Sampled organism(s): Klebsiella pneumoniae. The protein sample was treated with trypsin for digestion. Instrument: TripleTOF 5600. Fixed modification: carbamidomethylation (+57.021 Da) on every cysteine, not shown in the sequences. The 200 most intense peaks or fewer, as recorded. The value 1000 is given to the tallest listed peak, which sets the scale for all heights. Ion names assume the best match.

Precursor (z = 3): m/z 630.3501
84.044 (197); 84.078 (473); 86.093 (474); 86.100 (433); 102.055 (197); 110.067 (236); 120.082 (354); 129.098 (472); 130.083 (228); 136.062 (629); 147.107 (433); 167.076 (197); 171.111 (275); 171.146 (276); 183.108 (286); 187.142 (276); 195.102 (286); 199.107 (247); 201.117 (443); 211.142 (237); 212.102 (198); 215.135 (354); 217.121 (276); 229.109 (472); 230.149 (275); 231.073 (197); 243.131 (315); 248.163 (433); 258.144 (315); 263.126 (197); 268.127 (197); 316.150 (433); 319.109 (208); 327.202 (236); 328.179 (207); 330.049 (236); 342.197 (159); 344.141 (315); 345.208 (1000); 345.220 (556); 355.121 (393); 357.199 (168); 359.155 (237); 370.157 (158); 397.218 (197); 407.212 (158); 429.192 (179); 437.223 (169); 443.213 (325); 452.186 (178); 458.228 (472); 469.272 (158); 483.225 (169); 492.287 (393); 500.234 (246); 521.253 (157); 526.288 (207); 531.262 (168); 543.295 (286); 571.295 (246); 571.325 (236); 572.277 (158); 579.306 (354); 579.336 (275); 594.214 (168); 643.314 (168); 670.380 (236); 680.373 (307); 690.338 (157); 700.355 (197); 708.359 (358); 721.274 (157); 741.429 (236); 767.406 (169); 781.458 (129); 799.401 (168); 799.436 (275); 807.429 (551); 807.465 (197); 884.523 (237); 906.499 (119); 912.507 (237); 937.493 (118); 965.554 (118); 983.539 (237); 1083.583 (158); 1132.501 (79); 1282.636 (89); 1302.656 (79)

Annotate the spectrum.
y2 248.163
y3 345.208
y4 492.287
y5 579.306
y6 708.359
y7 807.429
y8 906.499
b4 458.228
b6 670.380
b7 799.436
b8 912.507
b9 983.539
y2-H2O 230.149
y3-H2O 327.202
y6-H2O 690.338
b2-NH3 211.142
b9-H2O 965.554
int VES 316.150
int KDD 359.155
int DDLV 443.213
E-H2O immonium 84.044
E immonium 102.055
F immonium 120.082

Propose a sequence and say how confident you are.
VKDDLVELAVVESFPTK - 99%

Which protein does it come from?
Translation initiation factor IF-3 (infC_2, A0A378B1K8), residues 29 to 45; it is shared, with other genes numbering 1.